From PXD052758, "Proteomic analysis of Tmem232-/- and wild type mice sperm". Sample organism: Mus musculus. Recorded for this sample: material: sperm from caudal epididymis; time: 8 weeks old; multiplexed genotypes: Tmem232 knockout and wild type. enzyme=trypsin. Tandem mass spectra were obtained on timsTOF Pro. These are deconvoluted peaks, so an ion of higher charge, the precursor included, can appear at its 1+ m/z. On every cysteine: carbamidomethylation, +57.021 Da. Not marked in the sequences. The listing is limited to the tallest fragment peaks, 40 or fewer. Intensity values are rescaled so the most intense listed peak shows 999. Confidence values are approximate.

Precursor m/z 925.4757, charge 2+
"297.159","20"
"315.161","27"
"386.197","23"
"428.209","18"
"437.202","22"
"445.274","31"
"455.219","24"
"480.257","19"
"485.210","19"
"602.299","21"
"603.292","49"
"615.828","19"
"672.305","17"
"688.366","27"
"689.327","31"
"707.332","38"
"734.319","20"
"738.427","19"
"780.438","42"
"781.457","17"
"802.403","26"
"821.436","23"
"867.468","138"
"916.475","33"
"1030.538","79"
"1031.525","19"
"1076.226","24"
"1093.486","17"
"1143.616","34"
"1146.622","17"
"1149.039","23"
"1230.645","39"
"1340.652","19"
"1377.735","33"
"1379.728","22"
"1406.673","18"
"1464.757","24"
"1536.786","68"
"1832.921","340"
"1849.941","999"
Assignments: 297.159: b3-18; 315.161: b3; 386.197: b4; 445.274: y4; 455.219: b5-18; 602.299: b6-18; 615.828: y11^2; 689.327: b7-18; 707.332: b7; 780.438: y7; 802.403: b8-18; 867.468: y8; 916.475: precursor-18^2; 1030.538: y9; 1143.616: y10; 1230.645: y11; 1377.735: y12; 1464.757: y13; 1849.941: precursor
What it could be:
#1 QSVASFSIYSPHTGIQK | 99%
Molecular formula: C83H128N22O26
Monoisotopic mass: 1848.9370 Da
Precursor mass error: -0.1 ppm
Matched intensity: 67%
Backbone bonds with an ion: 9 of 16
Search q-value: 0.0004
Protein: Carboxypeptidase Q (Cpq, Q9WVJ3)
Position in protein: 203-219
Taxon: Mus musculus
Measured neutral mass: 1848.937 Da
Specificity: one end was not made by the enzyme